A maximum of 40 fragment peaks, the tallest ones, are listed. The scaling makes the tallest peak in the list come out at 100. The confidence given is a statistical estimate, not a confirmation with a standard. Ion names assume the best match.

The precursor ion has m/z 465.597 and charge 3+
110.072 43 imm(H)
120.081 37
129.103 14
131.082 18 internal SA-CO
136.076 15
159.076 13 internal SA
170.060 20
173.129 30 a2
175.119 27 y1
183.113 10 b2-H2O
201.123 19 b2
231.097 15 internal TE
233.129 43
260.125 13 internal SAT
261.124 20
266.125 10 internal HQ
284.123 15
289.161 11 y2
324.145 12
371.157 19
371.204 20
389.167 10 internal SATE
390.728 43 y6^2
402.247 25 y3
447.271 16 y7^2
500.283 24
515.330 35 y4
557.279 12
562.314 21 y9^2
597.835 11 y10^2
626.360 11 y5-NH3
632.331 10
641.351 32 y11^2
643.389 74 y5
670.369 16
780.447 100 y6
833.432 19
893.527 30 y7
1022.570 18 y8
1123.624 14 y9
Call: ISATELHQILNR
Assignment confidence: near certain, 99%
Alternatives: none close
PTMs: none; Protein match: EF-hand domain-containing protein (A0A3Q7H093); Organism: Solanum lycopersicum; Neutral mass: 1393.769 Da

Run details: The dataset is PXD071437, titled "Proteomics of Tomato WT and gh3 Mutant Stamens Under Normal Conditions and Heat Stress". The sample was obtained from Solanum lycopersicum. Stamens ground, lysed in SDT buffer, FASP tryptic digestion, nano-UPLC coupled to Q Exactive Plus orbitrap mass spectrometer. Experimental condition: strain: Micro-Tom; material: stamens from 10 mm floral buds. Proteolysis was carried out with trypsin.